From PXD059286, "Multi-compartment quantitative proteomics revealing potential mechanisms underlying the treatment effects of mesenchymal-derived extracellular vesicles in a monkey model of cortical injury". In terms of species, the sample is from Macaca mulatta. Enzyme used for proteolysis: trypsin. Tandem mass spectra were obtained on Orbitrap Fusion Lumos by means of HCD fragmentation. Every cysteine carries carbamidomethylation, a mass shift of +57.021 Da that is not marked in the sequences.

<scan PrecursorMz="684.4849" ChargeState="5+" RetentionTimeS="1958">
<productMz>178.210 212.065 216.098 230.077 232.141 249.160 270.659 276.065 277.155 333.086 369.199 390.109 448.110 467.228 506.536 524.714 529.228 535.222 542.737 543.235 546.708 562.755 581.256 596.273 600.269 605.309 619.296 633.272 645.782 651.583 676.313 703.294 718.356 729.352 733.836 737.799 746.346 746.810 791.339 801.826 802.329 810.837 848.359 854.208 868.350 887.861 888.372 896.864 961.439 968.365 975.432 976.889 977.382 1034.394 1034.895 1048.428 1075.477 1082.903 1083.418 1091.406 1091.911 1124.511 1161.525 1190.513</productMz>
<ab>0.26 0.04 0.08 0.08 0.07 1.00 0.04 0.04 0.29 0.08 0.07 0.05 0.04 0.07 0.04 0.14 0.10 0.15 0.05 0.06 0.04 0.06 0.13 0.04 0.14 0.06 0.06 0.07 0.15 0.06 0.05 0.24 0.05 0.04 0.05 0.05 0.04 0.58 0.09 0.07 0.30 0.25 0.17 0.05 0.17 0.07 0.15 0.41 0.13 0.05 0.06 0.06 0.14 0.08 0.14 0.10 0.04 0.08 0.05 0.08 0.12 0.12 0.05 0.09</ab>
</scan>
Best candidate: YISQTKACDGINDCGDQSDELCCKACHGR
Estimated confidence: 99%
Theoretical neutral mass: 3417.3901 Da
Precursor error: -0.6 ppm
Bond coverage: 17 of 28
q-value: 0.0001
Precursor neutral mass: 3417.388 Da
Residues whose order the peaks leave open: Y1-I2, S3-G10, C22-K24, G28-R29
Assignments:
232.141	y2
369.199	y3
529.228	y4
600.269	y5
1048.428	y8
524.714	y8²⁺
1161.525	y9
581.256	y9²⁺
645.782	y10²⁺
703.294	y11²⁺
746.810	y12²⁺
810.837	y13²⁺
868.350	y14²⁺
896.864	y15²⁺
976.889	y16²⁺
651.583	y16³⁺
1034.394	y17²⁺
1091.406	y18²⁺
277.155	b2
1124.511	b10
562.755	b10²⁺
619.296	b11²⁺
676.313	b12²⁺
733.836	b13²⁺
737.799	y12-H2O²⁺
801.826	y13-H2O²⁺
802.329	y13-NH3²⁺
887.861	y15-H2O²⁺
968.365	y16-NH3²⁺
1082.903	y18-NH3²⁺
249.160	a2
216.098	internal SQ
230.077	internal ND
276.065	internal CD
333.086	internal CDG
390.109	internal NDC
448.110	internal DCGD
1034.895	y17²⁺ isotope
1091.911	y18²⁺ isotope